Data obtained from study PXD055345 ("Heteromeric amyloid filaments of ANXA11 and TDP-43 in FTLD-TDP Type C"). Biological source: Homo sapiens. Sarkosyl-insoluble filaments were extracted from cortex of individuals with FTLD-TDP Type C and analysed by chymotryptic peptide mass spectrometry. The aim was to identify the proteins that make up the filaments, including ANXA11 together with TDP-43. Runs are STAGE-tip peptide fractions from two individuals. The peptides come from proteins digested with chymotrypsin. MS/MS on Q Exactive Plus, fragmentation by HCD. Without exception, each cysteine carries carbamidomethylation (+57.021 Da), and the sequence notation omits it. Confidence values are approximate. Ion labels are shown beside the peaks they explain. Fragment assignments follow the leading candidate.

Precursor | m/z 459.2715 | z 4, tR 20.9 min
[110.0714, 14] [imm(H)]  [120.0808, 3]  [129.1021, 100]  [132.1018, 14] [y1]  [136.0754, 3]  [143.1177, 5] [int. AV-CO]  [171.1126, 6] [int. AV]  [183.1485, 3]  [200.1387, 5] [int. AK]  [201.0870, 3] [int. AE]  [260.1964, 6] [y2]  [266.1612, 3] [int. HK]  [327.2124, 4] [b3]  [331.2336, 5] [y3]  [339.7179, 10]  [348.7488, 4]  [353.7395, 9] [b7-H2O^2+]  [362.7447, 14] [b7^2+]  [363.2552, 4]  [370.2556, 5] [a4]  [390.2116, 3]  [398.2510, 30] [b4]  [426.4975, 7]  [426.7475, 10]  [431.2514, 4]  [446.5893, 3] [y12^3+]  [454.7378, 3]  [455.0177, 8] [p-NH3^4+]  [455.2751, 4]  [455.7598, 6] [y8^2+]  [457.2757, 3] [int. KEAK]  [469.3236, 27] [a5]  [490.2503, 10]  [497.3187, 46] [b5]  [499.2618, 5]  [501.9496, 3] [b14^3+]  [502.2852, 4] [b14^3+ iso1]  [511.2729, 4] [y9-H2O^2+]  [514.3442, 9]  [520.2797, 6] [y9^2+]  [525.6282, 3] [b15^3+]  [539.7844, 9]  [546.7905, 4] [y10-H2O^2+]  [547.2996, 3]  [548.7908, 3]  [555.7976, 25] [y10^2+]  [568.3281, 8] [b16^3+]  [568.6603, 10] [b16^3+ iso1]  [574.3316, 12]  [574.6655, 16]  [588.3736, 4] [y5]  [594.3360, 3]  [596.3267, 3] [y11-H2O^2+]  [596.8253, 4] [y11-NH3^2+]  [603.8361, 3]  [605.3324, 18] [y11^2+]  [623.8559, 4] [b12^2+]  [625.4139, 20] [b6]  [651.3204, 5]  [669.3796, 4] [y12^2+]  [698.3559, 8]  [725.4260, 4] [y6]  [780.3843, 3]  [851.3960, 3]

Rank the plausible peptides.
{"RAVAVKVAEGQHKEAKL": "very high, 99%"}

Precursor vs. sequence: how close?
The deviation from the calculated m/z of 459.2719 is -0.9 ppm.

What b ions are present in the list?
b3, b4, b5, b6, b7, b12, b14, b15 and b16.

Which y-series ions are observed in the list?
y1, y2, y3, y5, y6, y8, y9, y10, y11 and y12.

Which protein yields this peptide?
Lon protease homolog 2, peroxisomal (LONP2, Q86WA8), residues 573 to 589.